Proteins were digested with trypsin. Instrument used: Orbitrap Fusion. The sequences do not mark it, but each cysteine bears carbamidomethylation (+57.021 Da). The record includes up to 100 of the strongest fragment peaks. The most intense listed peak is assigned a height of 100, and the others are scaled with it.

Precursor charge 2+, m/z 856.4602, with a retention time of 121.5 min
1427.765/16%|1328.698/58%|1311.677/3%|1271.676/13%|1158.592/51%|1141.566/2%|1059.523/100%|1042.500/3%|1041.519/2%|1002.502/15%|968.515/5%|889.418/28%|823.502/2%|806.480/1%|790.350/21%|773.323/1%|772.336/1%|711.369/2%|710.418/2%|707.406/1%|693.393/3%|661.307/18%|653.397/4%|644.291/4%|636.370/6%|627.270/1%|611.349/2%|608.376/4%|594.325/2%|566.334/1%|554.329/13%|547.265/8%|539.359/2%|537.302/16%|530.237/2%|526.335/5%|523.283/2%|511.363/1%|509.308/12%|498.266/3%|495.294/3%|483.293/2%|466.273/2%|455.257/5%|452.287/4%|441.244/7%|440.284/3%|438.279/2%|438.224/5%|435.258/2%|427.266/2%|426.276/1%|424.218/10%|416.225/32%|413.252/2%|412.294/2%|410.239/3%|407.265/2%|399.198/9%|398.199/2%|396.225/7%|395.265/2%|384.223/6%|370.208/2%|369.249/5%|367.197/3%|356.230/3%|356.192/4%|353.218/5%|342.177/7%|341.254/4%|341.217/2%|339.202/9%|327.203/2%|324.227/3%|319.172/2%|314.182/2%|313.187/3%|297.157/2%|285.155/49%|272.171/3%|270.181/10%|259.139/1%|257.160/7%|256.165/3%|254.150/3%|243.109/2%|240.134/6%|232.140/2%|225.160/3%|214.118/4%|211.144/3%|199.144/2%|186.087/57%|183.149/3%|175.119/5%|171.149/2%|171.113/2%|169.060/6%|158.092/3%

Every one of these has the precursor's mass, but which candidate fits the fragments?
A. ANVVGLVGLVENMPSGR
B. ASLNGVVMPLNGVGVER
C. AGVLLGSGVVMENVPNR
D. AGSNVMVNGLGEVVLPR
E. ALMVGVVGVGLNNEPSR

A. The b and y ions that match come to 22 for A, 1 for B, 2 for C, 2 for D and 1 for E.

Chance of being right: 0.99
Ions assigned:
a(2) 158.09
b(2)-NH3 169.06
internal GL 171.11
internal VV-CO 171.15
y(1) 175.12
b(2) 186.09
internal VV 199.14
internal NV 214.12
y(2) 232.14
internal VVG 256.17
a(3) 257.16
internal VGL 270.18
b(3) 285.16
internal NVV 313.19
y(3) 319.17
internal GLVG 327.20
a(4) 356.23
b(4)-NH3 367.20
internal VVGL 369.25
internal NVVG 370.21
b(4) 384.22
y(4)-NH3 399.20
a(5) 413.25
y(4) 416.23
b(5)-NH3 424.22
b(5) 441.24
a(6) 526.34
y(5)-NH3 530.24
b(6)-NH3 537.30
y(5) 547.27
b(6) 554.33
b(7)-NH3 636.37
b(7) 653.40
y(6) 661.31
b(8)-NH3 693.39
b(8) 710.42
y(7)-H2O 772.34
y(7)-NH3 773.32
y(7) 790.35
b(9)-NH3 806.48
b(9) 823.50
y(8) 889.42
y(9) 1002.50
y(10)-H2O 1041.52
y(10)-NH3 1042.50
y(10) 1059.52
y(11)-NH3 1141.57
y(11) 1158.59
y(12) 1271.68
y(13)-NH3 1311.68
y(13) 1328.70
y(14) 1427.77